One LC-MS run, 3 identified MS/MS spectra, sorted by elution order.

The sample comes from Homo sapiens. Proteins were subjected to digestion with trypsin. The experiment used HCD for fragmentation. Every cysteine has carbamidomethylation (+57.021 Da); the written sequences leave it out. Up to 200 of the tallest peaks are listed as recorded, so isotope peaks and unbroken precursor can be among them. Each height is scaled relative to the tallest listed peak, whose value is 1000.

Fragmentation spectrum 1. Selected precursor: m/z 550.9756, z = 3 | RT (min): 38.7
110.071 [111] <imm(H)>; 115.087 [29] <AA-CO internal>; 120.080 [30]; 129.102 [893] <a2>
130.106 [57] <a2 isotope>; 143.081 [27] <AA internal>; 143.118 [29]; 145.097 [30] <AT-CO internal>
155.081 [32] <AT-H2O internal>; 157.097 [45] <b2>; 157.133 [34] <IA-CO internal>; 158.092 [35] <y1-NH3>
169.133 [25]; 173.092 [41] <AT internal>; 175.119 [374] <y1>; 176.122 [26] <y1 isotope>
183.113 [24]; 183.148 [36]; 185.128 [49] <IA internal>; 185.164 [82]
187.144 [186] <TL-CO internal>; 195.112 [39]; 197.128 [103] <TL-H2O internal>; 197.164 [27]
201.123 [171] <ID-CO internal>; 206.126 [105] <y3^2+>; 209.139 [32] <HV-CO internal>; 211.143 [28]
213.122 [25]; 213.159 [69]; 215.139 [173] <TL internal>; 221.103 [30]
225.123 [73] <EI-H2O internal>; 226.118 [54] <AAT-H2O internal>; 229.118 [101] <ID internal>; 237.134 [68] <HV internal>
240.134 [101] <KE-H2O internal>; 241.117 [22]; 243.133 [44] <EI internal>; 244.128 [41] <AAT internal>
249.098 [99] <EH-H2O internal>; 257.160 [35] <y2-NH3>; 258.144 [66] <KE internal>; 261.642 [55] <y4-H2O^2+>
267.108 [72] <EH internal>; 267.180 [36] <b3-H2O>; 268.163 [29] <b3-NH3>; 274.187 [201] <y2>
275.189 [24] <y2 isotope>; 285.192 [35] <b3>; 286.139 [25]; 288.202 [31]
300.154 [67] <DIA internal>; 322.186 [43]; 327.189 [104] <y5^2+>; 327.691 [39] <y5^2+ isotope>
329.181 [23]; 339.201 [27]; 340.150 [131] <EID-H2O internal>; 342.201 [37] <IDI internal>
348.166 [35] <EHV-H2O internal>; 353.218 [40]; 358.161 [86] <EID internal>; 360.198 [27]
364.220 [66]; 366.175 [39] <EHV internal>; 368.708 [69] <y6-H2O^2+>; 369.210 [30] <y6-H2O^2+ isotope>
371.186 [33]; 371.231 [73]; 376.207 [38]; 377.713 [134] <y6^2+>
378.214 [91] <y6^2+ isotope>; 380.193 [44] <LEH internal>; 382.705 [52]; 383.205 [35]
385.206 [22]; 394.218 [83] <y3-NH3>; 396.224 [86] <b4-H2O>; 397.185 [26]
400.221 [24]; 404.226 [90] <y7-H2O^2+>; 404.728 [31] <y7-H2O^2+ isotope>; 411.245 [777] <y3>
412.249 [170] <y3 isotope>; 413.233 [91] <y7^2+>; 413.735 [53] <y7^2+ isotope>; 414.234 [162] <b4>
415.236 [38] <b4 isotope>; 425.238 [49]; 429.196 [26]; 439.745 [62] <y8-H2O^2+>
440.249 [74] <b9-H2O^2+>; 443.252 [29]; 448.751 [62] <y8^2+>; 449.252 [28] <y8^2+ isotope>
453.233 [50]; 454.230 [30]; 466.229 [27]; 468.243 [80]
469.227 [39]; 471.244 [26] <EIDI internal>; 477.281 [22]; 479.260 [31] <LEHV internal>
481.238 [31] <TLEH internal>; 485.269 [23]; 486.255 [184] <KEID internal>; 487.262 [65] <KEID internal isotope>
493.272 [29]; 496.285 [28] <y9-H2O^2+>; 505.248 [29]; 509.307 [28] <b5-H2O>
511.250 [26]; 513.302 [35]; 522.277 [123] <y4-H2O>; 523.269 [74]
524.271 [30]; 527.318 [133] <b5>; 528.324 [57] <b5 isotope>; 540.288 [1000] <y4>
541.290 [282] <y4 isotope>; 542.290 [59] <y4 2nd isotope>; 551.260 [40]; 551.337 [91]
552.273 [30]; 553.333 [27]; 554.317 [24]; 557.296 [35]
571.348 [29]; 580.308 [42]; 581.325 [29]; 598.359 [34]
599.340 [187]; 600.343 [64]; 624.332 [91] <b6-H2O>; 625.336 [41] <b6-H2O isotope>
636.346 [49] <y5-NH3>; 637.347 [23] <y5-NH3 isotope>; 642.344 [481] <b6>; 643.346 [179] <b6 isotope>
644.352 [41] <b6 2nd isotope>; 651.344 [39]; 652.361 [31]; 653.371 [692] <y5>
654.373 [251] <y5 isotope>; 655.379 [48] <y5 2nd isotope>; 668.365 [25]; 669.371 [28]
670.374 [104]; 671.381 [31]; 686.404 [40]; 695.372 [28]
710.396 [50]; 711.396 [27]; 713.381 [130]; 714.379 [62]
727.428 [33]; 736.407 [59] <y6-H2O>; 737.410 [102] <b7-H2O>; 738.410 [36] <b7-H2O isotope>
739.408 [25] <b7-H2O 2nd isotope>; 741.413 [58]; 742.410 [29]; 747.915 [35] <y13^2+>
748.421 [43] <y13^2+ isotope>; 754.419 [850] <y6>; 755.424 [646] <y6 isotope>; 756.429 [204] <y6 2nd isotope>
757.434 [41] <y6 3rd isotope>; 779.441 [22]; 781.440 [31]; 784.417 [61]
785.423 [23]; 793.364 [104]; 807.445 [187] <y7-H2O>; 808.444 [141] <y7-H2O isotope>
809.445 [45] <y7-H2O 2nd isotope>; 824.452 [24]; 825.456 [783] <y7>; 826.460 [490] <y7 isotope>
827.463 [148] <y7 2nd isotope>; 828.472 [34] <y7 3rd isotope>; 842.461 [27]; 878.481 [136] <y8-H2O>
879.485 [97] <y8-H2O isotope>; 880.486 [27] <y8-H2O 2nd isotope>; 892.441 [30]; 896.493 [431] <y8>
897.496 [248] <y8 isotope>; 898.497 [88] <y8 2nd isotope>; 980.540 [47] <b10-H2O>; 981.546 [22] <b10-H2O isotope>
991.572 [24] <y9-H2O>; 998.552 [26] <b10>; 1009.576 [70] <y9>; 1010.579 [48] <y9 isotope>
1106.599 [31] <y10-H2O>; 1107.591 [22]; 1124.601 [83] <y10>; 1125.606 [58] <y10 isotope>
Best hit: GVKEIDIAATLEHVR (secure, 99%)
PTMs: none
Chemical formula: C72H123N21O23
Monoisotopic mass: 1649.9101 Da
Intensity explained: 82%

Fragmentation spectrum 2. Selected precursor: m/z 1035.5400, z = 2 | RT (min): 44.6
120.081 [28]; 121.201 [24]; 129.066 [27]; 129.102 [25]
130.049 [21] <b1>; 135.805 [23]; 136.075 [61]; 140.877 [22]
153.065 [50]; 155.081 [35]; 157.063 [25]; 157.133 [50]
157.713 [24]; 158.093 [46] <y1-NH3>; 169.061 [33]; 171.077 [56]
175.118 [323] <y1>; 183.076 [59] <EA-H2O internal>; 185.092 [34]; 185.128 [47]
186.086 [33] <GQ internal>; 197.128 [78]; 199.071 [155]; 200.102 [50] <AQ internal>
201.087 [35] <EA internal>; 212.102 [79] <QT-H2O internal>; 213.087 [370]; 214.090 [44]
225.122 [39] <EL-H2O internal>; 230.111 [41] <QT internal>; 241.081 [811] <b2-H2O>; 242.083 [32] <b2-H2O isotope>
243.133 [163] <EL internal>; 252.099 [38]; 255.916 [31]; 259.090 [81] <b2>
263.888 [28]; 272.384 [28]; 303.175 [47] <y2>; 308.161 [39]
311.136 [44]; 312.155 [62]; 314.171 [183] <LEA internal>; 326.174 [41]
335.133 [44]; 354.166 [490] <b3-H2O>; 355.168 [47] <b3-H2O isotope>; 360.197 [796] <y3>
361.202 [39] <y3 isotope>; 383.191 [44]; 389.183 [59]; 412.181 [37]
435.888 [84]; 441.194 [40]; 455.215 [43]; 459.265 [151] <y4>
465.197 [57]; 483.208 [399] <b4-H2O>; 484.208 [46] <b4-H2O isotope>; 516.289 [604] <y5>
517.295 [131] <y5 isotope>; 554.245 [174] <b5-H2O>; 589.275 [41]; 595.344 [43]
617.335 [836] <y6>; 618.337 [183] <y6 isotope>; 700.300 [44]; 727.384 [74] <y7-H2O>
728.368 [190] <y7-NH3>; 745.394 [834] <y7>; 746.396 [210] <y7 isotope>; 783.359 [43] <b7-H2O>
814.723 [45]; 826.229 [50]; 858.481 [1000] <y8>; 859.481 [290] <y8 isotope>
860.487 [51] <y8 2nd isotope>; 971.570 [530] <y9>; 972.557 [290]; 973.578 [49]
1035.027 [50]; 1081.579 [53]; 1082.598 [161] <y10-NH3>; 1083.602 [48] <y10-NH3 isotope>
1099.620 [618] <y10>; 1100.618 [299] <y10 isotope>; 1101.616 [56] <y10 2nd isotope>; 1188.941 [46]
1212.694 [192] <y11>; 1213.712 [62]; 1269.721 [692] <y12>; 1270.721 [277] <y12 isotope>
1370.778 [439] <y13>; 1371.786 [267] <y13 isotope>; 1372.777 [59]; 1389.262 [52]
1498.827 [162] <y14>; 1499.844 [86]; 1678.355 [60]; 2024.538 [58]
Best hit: [Acetyl]-SELEAQTGLQILQTGVGQR (secure, 99%)
PTMs: acetylation on the N-terminus
Chemical formula: C87H148N26O32
Monoisotopic mass: 2069.0753 Da
Intensity explained: 80%

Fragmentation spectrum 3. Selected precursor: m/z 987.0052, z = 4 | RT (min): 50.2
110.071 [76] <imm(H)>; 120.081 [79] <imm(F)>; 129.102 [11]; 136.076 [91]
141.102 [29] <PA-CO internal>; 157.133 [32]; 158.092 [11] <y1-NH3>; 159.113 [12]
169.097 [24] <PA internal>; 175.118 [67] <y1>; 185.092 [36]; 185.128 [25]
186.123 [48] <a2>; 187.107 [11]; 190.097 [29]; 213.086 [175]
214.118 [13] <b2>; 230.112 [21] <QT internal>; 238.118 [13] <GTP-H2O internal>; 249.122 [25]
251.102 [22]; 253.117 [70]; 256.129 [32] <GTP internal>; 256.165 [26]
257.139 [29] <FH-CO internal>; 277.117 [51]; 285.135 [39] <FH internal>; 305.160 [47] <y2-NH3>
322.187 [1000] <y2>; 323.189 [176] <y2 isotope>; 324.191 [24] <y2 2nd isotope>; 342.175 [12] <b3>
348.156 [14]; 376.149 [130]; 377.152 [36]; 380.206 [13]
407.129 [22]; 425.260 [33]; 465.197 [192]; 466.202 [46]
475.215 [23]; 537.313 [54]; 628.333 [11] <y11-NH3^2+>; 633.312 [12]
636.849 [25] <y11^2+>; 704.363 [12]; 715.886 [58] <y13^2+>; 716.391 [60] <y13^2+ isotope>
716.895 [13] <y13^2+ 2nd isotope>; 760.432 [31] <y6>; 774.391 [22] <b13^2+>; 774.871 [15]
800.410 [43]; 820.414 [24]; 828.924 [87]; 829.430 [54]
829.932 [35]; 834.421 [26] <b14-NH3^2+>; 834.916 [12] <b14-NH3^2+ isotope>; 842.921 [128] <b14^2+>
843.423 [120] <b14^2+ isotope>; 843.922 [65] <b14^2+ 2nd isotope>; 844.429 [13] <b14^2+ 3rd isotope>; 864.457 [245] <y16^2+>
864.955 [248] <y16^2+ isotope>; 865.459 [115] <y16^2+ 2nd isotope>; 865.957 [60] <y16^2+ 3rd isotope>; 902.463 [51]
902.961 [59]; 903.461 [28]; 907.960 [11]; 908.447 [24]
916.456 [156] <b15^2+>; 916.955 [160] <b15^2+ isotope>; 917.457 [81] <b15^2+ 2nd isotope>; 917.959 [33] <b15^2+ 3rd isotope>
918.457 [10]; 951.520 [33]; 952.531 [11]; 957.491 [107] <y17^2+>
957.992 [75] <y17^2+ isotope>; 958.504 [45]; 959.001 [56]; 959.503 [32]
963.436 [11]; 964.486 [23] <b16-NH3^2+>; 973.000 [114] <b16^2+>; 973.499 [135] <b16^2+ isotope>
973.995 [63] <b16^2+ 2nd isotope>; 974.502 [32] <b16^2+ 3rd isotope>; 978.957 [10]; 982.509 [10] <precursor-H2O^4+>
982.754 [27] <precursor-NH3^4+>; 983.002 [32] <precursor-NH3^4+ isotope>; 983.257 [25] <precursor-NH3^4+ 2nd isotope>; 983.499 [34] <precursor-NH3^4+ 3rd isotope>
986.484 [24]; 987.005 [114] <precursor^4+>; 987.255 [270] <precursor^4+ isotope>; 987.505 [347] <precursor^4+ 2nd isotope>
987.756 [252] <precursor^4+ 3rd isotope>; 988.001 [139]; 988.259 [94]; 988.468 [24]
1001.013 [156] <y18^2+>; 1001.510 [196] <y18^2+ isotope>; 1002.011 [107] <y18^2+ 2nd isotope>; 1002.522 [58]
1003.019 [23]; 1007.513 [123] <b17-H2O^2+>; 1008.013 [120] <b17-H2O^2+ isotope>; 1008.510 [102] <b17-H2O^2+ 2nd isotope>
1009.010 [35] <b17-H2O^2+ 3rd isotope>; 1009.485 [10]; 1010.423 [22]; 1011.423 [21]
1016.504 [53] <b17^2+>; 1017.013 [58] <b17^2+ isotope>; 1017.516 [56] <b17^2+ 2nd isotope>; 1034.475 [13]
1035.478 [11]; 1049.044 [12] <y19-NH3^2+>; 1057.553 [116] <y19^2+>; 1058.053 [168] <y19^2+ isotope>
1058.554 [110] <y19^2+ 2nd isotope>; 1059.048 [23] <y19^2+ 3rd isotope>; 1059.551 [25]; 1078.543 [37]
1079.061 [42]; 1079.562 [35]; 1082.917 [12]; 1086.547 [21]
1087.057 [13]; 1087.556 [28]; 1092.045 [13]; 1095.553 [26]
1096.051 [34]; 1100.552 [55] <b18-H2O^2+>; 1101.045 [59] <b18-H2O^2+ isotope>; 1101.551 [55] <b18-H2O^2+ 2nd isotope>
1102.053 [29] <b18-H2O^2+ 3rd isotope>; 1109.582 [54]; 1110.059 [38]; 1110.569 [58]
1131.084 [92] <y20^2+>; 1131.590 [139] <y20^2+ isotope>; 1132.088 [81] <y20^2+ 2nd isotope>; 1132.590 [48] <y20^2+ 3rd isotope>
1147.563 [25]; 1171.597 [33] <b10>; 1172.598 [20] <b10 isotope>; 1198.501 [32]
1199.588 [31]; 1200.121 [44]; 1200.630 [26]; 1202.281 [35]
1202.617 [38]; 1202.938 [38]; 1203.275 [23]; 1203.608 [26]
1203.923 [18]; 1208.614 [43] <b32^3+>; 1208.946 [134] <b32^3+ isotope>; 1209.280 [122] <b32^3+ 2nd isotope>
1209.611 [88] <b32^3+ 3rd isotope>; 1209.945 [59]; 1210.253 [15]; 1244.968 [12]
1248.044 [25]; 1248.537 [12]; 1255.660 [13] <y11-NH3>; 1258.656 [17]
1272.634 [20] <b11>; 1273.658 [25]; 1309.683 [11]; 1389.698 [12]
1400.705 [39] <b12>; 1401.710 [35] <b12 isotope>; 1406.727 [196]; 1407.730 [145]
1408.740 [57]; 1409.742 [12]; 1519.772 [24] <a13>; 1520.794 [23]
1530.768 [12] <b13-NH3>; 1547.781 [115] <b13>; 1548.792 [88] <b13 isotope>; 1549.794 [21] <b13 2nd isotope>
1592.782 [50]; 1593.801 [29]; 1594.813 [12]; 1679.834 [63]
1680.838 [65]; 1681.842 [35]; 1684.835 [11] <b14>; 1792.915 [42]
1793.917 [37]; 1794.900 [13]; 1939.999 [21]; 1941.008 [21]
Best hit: NVQTQETRTLTQFHFLSWPAEGTPASTRPLLDFR (secure, 99%)
PTMs: none
Chemical formula: C177H270N50O53
Monoisotopic mass: 3943.9969 Da
Intensity explained: 66%